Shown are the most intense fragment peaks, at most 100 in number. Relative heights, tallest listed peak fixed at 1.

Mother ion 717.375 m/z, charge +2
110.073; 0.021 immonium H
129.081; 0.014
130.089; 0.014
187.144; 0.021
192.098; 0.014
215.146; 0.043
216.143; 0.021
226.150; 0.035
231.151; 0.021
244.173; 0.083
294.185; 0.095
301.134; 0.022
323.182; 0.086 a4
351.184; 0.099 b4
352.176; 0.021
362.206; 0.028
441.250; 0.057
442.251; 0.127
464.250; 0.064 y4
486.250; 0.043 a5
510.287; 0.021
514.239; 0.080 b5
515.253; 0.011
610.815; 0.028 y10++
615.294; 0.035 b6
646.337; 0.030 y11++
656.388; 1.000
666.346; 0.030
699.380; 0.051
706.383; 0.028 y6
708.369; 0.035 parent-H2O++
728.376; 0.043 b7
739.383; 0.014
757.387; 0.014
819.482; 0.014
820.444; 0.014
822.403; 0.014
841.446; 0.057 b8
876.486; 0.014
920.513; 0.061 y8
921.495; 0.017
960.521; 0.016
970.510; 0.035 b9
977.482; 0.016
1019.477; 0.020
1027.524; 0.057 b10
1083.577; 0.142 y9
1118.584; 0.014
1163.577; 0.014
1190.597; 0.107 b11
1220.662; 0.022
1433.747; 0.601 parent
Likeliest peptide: AAAHYTLIEGYPK, probability 99%
Mods: none; Elemental formula: C67H100N16O19; Matched intensity: 46%; Cleavages seen: 10 of 12; Residues whose order the peaks leave open: P12-K13

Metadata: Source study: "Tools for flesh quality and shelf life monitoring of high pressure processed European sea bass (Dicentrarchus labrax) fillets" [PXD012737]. Species sampled: Dicentrarchus labrax. Recorded for this sample: run type: pooled QC. The digest was prepared with trypsin. Data acquired on TripleTOF 5600.